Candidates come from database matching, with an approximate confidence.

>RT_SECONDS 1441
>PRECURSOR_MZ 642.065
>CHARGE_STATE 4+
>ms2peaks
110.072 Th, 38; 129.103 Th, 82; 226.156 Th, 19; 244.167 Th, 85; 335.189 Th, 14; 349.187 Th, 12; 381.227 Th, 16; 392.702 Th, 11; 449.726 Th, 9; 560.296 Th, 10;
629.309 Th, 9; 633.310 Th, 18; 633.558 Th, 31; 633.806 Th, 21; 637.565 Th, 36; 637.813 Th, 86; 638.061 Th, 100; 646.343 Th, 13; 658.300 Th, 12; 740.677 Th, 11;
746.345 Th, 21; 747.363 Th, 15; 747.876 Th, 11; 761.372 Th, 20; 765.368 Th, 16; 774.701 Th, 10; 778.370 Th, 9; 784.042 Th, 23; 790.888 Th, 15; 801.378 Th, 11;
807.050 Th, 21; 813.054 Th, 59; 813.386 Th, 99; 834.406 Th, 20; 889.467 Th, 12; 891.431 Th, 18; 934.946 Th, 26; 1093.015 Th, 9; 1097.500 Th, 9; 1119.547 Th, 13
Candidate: KSLGSSHSNSSSSSLTEKDQHHPK, high
Molecular formula: C104H169N35O41 | Calculated monoisotopic mass: 2564.2215 Da | Explained intensity: 83% | Bonds covered: 13 of 23 | Source protein: Protein FAM76B (FAM76B, Q5HYJ3) | Position in protein: 147-170 | Organism: Homo sapiens | Measured neutral mass: 2564.231 Da
Peak identities: 638.061 = precursor-NH3^4 isotope; 813.386 = y23^3 isotope; 637.813 = precursor-NH3^4; 244.167 = y2; 129.103 = y1-H2O; 813.054 = y23^3; 110.072 = immonium H; 637.565 = precursor-H2O^4; 934.946 = y17^2; 784.042 = y22^3; 807.050 = b23^3; 746.345 = y21^3; 761.372 = y6; 834.406 = y15^2; 226.156 = y2-H2O; 891.431 = y16^2; 381.227 = y3; 765.368 = b16-H2O^2; 790.888 = y14^2; 646.343 = y5; 349.187 = b7^2; 658.300 = b14-H2O^2; 889.467 = y7; 392.702 = b8^2; 774.701 = b22^3; 449.726 = b9^2; 1093.015 = b21^2

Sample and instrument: Source organism: Homo sapiens. For digestion, trypsin was used. Precursors were fragmented using HCD.